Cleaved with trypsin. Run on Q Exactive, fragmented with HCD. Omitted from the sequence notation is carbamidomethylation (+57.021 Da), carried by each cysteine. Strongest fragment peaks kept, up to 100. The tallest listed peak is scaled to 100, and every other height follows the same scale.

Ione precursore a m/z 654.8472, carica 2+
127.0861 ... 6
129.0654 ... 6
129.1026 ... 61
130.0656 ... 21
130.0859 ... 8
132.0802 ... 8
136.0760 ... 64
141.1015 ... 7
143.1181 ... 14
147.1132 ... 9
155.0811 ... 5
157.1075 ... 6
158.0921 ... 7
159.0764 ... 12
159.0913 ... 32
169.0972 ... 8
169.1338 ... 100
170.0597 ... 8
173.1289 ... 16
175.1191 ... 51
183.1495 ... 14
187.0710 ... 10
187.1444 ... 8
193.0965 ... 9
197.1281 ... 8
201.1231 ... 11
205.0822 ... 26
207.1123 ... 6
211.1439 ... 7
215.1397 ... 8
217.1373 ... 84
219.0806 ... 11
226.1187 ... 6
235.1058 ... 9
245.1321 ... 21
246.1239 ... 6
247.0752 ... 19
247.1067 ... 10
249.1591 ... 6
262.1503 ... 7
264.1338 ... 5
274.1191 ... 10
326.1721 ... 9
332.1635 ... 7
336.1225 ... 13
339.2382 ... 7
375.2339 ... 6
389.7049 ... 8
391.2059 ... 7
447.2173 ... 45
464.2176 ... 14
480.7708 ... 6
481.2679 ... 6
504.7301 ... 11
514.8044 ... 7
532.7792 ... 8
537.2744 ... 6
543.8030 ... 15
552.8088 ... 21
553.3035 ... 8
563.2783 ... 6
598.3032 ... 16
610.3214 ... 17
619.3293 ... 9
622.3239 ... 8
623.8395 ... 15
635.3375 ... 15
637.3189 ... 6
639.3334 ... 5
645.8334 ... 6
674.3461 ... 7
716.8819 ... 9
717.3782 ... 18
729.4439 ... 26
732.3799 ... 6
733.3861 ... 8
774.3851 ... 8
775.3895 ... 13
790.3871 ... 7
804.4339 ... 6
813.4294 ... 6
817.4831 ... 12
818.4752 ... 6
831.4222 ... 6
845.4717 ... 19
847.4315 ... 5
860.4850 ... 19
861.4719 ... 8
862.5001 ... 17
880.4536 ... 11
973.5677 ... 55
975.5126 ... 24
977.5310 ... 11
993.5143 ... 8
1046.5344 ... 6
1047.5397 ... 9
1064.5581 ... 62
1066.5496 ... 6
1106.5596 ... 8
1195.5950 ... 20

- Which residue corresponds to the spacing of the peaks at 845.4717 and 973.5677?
  The gap equals 128.0960 and corresponds to lysine (K), which has a residue mass of 128.0950.

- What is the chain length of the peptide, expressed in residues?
  Its length is 11 residues.

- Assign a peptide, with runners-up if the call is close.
  LMSFRPIKMDA
Est. probability: 99%

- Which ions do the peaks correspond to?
  205.0822 is y2; 336.1225 is y3; 464.2176 is y4; 977.5310 is y8; 1064.5581 is y9; 532.7792 is y9(2+); 1195.5950 is y10; 598.3032 is y10(2+); 245.1321 is b2; 332.1635 is b3; 635.3375 is b5; 732.3799 is b6; 845.4717 is b7; 973.5677 is b8; 552.8088 is b9(2+); 610.3214 is b10(2+); 187.0710 is y2-H2O; 813.4294 is y7-NH3; 1047.5397 is y9-NH3; 543.8030 is b9-H2O(2+); 217.1373 is a2; 645.8334 is precursor-H2O(2+); 339.2382 is internal-PIK